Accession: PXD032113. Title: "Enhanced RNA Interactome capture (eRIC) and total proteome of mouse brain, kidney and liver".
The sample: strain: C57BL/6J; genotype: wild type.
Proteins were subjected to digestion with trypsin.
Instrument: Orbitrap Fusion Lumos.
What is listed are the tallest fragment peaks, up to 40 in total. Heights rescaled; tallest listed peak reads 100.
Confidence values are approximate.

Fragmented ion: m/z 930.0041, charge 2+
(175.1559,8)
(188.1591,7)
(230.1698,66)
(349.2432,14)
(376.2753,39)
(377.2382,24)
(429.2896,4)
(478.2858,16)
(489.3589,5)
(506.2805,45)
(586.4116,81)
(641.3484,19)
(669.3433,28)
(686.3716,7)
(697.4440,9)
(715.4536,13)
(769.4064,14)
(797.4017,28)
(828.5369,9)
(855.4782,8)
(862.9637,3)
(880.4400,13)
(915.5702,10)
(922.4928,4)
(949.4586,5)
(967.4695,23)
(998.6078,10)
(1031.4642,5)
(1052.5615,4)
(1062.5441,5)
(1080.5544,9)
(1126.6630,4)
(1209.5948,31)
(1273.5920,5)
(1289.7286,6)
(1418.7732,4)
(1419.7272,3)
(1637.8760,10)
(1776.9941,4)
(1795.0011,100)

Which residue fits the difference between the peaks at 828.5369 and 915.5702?
Gap 87.0333: serine (S), residue mass 87.0320.

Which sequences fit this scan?
[+229.1629]-FEYQM[+15.9949]SLEPIK[+229.1629] - high

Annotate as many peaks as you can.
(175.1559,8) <none>
(188.1591,7) <none>
(230.1698,66) <tag ion>
(349.2432,14) <a1+>
(376.2753,39) <y1+>
(377.2382,24) <b1+>
(429.2896,4) <none>
(478.2858,16) <a2+>
(489.3589,5) <y2+>
(506.2805,45) <b2+>
(586.4116,81) <y3+>
(641.3484,19) <a3+>
(669.3433,28) <b3+>
(686.3716,7) <none>
(697.4440,9) <y4-H2O+>
(715.4536,13) <y4+>
(769.4064,14) <a4+>
(797.4017,28) <b4+>
(828.5369,9) <y5+>
(855.4782,8) <none>
(862.9637,3) <none>
(880.4400,13) <b5-CH4SO+>
(915.5702,10) <y6+>
(922.4928,4) <none>
(949.4586,5) <none>
(967.4695,23) <b6-CH4SO+>
(998.6078,10) <y7-CH4SO+>
(1031.4642,5) <b6+>
(1052.5615,4) <none>
(1062.5441,5) <none>
(1080.5544,9) <b7-CH4SO+>
(1126.6630,4) <y8-CH4SO+>
(1209.5948,31) <b8-CH4SO+>
(1273.5920,5) <b8+>
(1289.7286,6) <y9-CH4SO+>
(1418.7732,4) <y10-CH4SO+>
(1419.7272,3) <b10-CH4SO+>
(1637.8760,10) <none>
(1776.9941,4) <none>
(1795.0011,100) <none>

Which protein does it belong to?
Integrin alpha-1 (Itga1, Q3V3R4), residues 535 to 545.

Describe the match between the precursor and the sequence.
Theory gives m/z 930.0049; the error is then -0.8 ppm.